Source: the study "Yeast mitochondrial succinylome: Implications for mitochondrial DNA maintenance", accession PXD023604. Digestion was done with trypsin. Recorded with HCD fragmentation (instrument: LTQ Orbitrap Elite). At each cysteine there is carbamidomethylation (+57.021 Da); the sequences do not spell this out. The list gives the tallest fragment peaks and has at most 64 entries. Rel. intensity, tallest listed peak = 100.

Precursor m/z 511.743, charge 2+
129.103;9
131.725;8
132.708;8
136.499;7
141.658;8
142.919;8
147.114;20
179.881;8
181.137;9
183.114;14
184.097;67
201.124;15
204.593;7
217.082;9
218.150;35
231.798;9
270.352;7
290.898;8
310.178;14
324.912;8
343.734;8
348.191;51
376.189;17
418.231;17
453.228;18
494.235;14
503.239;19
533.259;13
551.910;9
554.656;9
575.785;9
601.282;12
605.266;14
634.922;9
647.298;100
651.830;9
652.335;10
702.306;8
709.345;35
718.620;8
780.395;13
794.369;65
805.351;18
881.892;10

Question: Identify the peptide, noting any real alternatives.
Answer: K(succ)FNDAEAK
Probability: 99%

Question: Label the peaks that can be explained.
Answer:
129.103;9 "y1-H2O"
131.725;8 "none"
132.708;8 "none"
136.499;7 "none"
141.658;8 "none"
142.919;8 "none"
147.114;20 "y1"
179.881;8 "none"
181.137;9 "none"
183.114;14 "none"
184.097;67 "none"
201.124;15 "a1"
204.593;7 "none"
217.082;9 "none"
218.150;35 "y2"
231.798;9 "none"
270.352;7 "none"
290.898;8 "none"
310.178;14 "none"
324.912;8 "none"
343.734;8 "none"
348.191;51 "a2"
376.189;17 "b2"
418.231;17 "y4"
453.228;18 "none"
494.235;14 "none"
503.239;19 "precursor-NH3^2"
533.259;13 "y5"
551.910;9 "none"
554.656;9 "none"
575.785;9 "none"
601.282;12 "none"
605.266;14 "b4"
634.922;9 "none"
647.298;100 "y6"
651.830;9 "none"
652.335;10 "none"
702.306;8 "none"
709.345;35 "none"
718.620;8 "none"
780.395;13 "none"
794.369;65 "y7"
805.351;18 "b6"
881.892;10 "none"

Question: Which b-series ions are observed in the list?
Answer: b2, b4 and b6.

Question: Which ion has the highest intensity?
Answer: The peak at m/z 647.298 is y6: the last 6 residues (NDAEAK), charge 1+.

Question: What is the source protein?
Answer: Pyruvate dehydrogenase complex protein X component, mitochondrial (PDX1, P16451), residues 389 to 396.